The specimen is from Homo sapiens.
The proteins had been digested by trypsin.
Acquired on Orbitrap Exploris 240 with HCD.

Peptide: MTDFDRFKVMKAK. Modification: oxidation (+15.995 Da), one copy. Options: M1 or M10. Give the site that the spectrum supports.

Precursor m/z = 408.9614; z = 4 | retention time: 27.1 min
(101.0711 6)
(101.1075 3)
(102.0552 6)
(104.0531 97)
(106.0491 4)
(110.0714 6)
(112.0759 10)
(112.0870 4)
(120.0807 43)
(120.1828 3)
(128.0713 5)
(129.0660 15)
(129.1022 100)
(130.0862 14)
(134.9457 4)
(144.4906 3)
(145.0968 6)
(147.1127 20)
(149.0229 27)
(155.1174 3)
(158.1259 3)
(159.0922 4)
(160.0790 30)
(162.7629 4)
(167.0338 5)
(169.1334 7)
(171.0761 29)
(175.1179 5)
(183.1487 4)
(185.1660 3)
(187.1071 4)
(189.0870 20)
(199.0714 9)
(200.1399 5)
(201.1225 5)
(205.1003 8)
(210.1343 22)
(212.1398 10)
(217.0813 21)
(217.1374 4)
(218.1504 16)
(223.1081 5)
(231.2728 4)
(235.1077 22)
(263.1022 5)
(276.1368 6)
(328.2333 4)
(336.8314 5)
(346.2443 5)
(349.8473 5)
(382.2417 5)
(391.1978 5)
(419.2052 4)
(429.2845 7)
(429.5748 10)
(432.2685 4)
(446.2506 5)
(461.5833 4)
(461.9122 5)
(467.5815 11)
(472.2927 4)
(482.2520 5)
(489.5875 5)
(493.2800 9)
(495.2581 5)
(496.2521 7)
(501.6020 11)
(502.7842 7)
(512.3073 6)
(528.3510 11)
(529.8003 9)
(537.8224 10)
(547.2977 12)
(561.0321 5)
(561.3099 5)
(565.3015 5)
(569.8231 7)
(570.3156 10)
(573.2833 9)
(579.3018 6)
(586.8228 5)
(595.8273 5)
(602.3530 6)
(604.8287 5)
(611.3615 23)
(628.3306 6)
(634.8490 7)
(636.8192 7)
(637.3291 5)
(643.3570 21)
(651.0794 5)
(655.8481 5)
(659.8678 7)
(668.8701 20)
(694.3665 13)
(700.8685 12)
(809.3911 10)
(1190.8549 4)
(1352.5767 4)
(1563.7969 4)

Looking at y11+++ at 467.5815, y10++ at 643.3570 and y11++ at 700.8685, the match is with M10, not with M1. Position of the modification: M10. Written out: MTDFDRFKVM[+15.9949]KAK.

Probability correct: 99%
Explained peaks: 147.1127 is y1 +K, 218.1504 is y2 +A, 346.2443 is y3 +K, 493.2800 is y4 +M[+15.9949], 512.3073 is y8++, 569.8231 is y9++ +D, 643.3570 is y10++ +F, 700.8685 is y11++ +D, 467.5815 is y11+++, 129.1022 is y1-H2O, 130.0862 is y1-NH3, 200.1399 is y2-H2O, 201.1225 is y2-NH3, 328.2333 is y3-H2O, 429.2845 is y4-CH4SO, 528.3510 is y5-CH4SO, 537.8224 is y9-CH4SO++, 561.3099 is y9-NH3++, 611.3615 is y10-CH4SO++, 634.8490 is y10-NH3++, 668.8701 is y11-CH4SO++, 205.1003 is a2, 419.2052 is internal FDR, 432.2685 is internal RFK, 547.2977 is internal DRFK, 101.1075 is imm. K, 104.0531 is imm. M, 112.0870 is imm. R-NH3, 120.0807 is imm. F